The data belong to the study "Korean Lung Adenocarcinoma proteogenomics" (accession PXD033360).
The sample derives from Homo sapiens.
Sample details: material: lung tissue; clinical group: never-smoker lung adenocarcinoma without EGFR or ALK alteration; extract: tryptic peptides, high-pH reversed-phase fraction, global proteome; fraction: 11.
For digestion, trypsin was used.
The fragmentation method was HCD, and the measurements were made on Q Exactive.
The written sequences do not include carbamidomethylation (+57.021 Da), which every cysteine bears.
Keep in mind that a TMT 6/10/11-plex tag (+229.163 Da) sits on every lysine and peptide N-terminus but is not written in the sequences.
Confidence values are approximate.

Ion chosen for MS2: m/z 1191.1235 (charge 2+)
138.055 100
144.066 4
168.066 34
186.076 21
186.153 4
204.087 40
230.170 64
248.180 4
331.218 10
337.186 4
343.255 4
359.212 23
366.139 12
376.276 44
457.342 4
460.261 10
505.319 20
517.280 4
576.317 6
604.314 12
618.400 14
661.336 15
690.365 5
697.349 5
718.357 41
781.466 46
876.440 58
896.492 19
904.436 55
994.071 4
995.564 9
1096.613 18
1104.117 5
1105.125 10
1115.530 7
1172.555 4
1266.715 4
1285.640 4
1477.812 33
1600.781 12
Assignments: 230.170 -> intact tag, 331.218 -> a1, 359.212 -> b1, 376.276 -> y1, 460.261 -> b2, 505.319 -> y2, 517.280 -> b3, 576.317 -> a4, 604.314 -> b4, 618.400 -> y3, 661.336 -> b5, 690.365 -> a6, 718.357 -> b6, 781.466 -> y4, 876.440 -> a7, 896.492 -> y5, 904.436 -> b7, 995.564 -> y6, 1096.613 -> y7, 1115.530 -> b9, 1172.555 -> b10, 1266.715 -> y9, 1285.640 -> b11, 1477.812 -> y11, 1600.781 -> b14
Candidates, best first:
- ETGSGGWPNGLTVDYLEK, 0.99
Formula: C101[13C]8H167N23[15N]2O34
Monoisotopic mass: 2380.2316 Da
Error: +0.3 ppm
Share of listed intensity explained: 68%
Bonds covered: 16 of 17
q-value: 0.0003
From protein: Prolow-density lipoprotein receptor-related protein 1 (LRP1, Q07954)
Species: Homo sapiens